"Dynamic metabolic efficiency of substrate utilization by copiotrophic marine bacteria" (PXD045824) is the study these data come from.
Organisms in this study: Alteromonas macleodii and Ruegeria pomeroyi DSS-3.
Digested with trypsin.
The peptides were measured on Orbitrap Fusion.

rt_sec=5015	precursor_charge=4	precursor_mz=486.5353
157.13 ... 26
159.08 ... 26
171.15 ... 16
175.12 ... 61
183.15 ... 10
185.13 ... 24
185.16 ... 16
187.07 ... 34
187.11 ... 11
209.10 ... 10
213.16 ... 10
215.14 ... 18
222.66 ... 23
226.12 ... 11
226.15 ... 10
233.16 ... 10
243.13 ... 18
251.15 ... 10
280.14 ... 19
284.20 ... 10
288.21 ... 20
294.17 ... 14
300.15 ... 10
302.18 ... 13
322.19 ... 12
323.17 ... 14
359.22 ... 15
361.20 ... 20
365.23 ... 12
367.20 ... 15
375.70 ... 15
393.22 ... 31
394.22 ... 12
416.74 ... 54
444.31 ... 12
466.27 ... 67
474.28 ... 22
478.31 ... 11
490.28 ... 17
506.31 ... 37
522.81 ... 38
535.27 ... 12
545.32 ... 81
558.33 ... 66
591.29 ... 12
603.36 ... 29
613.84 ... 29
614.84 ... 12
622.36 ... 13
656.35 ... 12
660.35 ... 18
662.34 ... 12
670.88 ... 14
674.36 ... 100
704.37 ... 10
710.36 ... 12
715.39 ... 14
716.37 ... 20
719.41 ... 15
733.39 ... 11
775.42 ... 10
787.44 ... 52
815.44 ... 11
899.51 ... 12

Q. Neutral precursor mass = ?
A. The value is 1942.112 Da, the product of (m/z − 1.00728) and 4.

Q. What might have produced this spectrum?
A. LAAHLPPQALVVSSDLRR, high

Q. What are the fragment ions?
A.
a2	157.13
y1	175.12
b2	185.13
internal LV-28	185.16
internal VS	187.11
internal AH	209.10
internal LV	213.16
y3(2+)	222.66
internal PQ	226.12
internal HL	251.15
internal AAH	280.14
internal ALV	284.20
b6(2+)	302.18
internal AHL	322.19
internal PPQ	323.17
a4	365.23
y6(2+)	367.20
b4	393.22
y7(2+)	416.74
y3	444.31
y8(2+)	466.27
a5	478.31
b5	506.31
y9(2+)	522.81
y10(2+)	558.33
b6	603.36
y11-17(2+)	613.84
y11(2+)	622.36
y12(2+)	670.88
y6-18	715.39
y6-17	716.37
y13(2+)	719.41
y6	733.39
y7-17	815.44
b9	899.51

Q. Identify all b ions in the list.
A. b2, b4, b5, b6 and b9.

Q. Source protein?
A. Phosphoglycerate mutase family protein (SPO0404, Q5LWD8, Ruegeria pomeroyi), residues 36 to 53.

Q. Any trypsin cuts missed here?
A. n = 1; after R17.

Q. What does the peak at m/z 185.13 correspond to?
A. The peak at m/z 185.13 is the ion b2, which here means the first 2 residues (LA), charge 1+.